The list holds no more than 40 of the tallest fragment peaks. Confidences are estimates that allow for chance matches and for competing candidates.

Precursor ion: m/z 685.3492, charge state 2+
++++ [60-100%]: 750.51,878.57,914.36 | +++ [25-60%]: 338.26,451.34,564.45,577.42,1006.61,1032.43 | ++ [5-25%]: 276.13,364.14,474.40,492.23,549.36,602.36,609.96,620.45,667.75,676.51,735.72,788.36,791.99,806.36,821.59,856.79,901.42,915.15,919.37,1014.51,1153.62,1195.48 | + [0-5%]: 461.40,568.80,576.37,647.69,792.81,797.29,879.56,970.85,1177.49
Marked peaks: 338.26 = y2; 364.14 = b3; 451.34 = y3; 474.40 = b4-18; 492.23 = b4; 549.36 = b5; 564.45 = y4; 577.42 = y9^2+; 602.36 = b6-18; 620.45 = b6; 676.51 = p-18^2+; 750.51 = y5; 788.36 = b7-18; 806.36 = b7; 821.59 = y6; 878.57 = y7; 879.56 = y7 iso1; 901.42 = b8-18; 919.37 = b8; 1006.61 = y8; 1014.51 = b9-18; 1032.43 = b9; 1153.62 = y9; 1177.49 = b10-18
Rank 1: TDFQGAWLLYR
Estimated confidence: 0.99
Other candidates: nothing close
Modifications: none | Explained intensity: 75% | Bond coverage: 8 of 10 | Neutral mass: 1368.684 Da

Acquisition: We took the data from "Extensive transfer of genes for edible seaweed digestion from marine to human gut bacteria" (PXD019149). The sample derives from Bacteroides thetaiotaomicron. The enzyme used for digestion was trypsin. Spectra from LTQ Orbitrap Classic, fragmentation method CID. MS2 resolution: low (0.5 m/z tolerance).